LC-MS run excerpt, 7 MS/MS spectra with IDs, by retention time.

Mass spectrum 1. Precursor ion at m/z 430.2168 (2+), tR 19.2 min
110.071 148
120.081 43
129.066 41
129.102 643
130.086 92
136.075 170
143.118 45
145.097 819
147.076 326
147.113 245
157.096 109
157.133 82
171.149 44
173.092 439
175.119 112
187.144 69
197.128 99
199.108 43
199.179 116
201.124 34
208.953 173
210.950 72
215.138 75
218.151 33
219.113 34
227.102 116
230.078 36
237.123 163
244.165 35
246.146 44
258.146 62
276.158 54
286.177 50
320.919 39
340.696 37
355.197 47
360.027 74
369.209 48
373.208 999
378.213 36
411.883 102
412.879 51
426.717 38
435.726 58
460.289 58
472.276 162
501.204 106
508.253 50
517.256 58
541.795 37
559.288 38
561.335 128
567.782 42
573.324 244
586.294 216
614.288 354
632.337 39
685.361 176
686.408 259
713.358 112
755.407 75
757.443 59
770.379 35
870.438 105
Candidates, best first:
  RDDGGIVGA (prob. 90%)
Calculated monoisotopic mass: 858.4195 Da
Measured neutral mass: 858.419 Da
Residues the ladder does not order: R1-G5
Peak assignments: [(614.29, "b6"), (147.08, "y2"), (586.29, "a6"), (685.36, "a7"), (713.36, "b7"), (501.20, "b5"), (246.15, "y3"), (129.07, "y2-18"), (770.38, "b8")]

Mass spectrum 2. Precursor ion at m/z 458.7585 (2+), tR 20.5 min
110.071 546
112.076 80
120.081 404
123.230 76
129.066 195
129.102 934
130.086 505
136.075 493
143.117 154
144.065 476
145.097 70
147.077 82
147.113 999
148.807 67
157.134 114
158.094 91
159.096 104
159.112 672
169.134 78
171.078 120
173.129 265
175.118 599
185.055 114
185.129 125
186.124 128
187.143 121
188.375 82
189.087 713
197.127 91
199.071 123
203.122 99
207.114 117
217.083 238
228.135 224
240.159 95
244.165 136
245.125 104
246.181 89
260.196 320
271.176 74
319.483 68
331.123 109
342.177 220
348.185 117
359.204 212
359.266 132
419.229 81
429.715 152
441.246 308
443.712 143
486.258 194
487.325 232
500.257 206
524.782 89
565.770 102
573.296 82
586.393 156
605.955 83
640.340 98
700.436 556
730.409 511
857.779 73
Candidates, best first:
  DTNVQVLK (prob. 99%)
Calculated monoisotopic mass: 915.5025 Da
Measured neutral mass: 915.502 Da
Residues the ladder does not order: D1-T2
Peak assignments: [(147.11, "y1"), (129.10, "y1-18"), (189.09, "a2"), (700.44, "y6"), (130.09, "y1-17"), (260.20, "y2"), (441.25, "internal NVQV"), (217.08, "b2"), (487.33, "y4"), (342.18, "internal NVQ"), (586.39, "y5"), (244.17, "y4(2+)"), (359.27, "y3"), (199.07, "b2-18"), (331.12, "b3")]

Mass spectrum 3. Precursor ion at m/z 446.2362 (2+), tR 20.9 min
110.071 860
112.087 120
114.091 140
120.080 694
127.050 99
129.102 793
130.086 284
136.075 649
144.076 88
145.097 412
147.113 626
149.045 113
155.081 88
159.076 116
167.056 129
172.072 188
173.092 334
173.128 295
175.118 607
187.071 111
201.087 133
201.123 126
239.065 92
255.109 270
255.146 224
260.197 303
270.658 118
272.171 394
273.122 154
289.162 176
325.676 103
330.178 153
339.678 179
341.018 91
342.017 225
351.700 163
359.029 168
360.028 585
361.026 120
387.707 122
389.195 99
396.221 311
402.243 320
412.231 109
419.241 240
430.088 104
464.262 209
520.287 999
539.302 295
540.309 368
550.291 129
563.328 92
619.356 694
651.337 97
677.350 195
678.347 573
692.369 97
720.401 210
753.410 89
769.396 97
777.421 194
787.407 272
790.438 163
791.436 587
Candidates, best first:
  NGTVTFPR (prob. 99%)
Calculated monoisotopic mass: 890.4610 Da
Measured neutral mass: 890.458 Da
Residues the ladder does not order: none
Peak assignments: [(520.29, "y4"), (120.08, "imm(F)"), (619.36, "y5"), (175.12, "y1"), (272.17, "y2"), (255.11, "b3-18"), (419.24, "y3"), (255.15, "y2-17"), (720.40, "y6"), (777.42, "y7"), (172.07, "b2"), (351.70, "y6-18(2+)"), (273.12, "b3"), (112.09, "imm(R-17)"), (144.08, "a2")]

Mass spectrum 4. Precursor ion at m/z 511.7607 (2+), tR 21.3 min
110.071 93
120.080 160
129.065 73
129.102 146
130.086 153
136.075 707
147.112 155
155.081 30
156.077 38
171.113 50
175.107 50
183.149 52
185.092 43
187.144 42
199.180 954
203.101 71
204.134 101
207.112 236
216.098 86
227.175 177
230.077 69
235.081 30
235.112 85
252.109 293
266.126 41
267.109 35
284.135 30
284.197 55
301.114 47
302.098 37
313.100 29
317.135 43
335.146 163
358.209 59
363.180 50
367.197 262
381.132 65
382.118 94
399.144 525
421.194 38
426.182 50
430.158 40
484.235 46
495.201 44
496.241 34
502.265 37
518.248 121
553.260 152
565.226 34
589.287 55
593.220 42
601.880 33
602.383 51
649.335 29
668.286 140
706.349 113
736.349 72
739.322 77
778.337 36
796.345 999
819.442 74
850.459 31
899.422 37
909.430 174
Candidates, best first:
  LLGADGEYGK (prob. 99%)
Calculated monoisotopic mass: 1021.5080 Da
Measured neutral mass: 1021.507 Da
Residues the ladder does not order: none
Peak assignments: [(796.35, "y8"), (199.18, "a2"), (136.08, "imm(Y)"), (367.20, "y3"), (227.18, "b2"), (909.43, "y9"), (147.11, "y1"), (130.09, "y1-17"), (553.26, "y5"), (129.10, "y1-18"), (668.29, "y6"), (204.13, "y2"), (739.32, "y7"), (129.07, "internal GA"), (284.20, "b3"), (171.11, "internal LG"), (301.11, "internal GADG"), (302.10, "internal DGE"), (778.34, "y8-18"), (496.24, "y4")]

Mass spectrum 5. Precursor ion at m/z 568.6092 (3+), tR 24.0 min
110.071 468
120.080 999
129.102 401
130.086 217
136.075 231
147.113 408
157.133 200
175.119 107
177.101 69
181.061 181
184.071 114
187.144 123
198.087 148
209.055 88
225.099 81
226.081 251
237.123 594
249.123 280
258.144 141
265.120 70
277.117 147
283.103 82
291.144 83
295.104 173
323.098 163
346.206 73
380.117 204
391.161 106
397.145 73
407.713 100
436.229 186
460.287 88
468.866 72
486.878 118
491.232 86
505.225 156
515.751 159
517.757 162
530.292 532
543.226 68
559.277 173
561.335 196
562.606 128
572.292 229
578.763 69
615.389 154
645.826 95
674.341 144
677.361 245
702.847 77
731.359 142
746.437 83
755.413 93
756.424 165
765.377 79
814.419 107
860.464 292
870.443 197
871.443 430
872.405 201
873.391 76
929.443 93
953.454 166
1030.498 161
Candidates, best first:
  QNGGGFLTDHFPSAQK (prob. 99%)
Calculated monoisotopic mass: 1702.8063 Da
Measured neutral mass: 1702.806 Da
Residues the ladder does not order: Q1-N2, P12-S13, A14-Q15
Peak assignments: [(120.08, "imm(F)"), (530.29, "y5"), (110.07, "imm(H)"), (147.11, "y1"), (129.10, "y1-18"), (226.08, "b2-17"), (677.36, "y6"), (572.29, "y10(2+)"), (130.09, "y1-17"), (1030.50, "y9"), (515.75, "y9(2+)"), (505.23, "b10-18(2+)"), (674.34, "y12(2+)"), (731.36, "y14(2+)"), (258.14, "y2-17"), (562.61, "precursor-18(3+)"), (814.42, "y7"), (407.71, "y7(2+)"), (645.83, "y11(2+)"), (929.44, "y8"), (283.10, "b3-17"), (225.10, "b2-18"), (702.85, "y13(2+)"), (397.15, "b5-17"), (346.21, "y3"), (578.76, "b11-18(2+)"), (543.23, "b6-18")]

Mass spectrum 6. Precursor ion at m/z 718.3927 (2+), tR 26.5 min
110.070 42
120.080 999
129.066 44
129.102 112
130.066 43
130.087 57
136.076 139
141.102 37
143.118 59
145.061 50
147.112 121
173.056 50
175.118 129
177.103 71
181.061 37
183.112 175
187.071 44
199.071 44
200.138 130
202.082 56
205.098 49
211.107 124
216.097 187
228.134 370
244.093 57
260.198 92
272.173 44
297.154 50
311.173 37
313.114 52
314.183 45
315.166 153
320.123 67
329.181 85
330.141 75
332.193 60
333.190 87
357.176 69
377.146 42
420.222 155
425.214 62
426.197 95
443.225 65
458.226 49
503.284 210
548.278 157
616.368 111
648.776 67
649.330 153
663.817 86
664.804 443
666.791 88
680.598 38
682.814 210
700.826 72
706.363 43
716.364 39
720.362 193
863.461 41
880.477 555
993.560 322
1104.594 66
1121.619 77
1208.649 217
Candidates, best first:
  LNSQLYTINELK (prob. 99%)
Calculated monoisotopic mass: 1434.7718 Da
Measured neutral mass: 1434.771 Da
Residues the ladder does not order: L1-N2, Y6-T7, N9-E10
Peak assignments: [(880.48, "y7"), (228.13, "b2"), (993.56, "y8"), (1208.65, "y10"), (503.28, "y4"), (315.17, "b3"), (136.08, "imm(Y)"), (200.14, "a2"), (211.11, "b2-17"), (147.11, "y1"), (129.10, "y1-18"), (616.37, "y5"), (426.20, "b4-17"), (260.20, "y2"), (329.18, "internal SQL"), (1121.62, "y9"), (330.14, "internal NSQ"), (357.18, "internal INE"), (1104.59, "y9-17"), (443.23, "b4"), (425.21, "b4-18"), (130.09, "y1-17"), (297.15, "b3-18"), (458.23, "internal TINE"), (863.46, "y7-17"), (311.17, "internal SQL-18")]

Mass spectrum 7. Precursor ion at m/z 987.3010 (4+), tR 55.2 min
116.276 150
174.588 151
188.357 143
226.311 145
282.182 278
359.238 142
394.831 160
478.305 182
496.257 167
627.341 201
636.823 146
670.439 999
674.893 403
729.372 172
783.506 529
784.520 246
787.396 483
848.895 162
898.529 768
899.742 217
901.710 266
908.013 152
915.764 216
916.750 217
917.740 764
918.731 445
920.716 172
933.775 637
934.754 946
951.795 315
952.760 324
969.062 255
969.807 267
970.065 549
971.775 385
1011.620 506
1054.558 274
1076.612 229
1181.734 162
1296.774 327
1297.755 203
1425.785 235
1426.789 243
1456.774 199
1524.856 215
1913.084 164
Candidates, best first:
  LAPFGATEPGISSVELLLPLAMTLVEDGLLDLPTLLAR (prob. 90%)
Calculated monoisotopic mass: 3945.1788 Da
Measured neutral mass: 3945.175 Da
Residues the ladder does not order: L1-P3, F4-E8, P9-I11, S12-L24, G28-L29, L32-L35, L36-R38
Peak assignments: [(898.53, "y8"), (783.51, "y7"), (1011.62, "y9"), (787.40, "b8"), (1296.77, "y12"), (282.18, "b3"), (1054.56, "b11"), (1426.79, "y13 13C"), (1425.79, "y13"), (1524.86, "y14"), (1181.73, "y11"), (359.24, "y3")]

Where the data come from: The enzyme used for digestion was trypsin. MS instrument: Orbitrap Exploris 480 | fragmentation: HCD.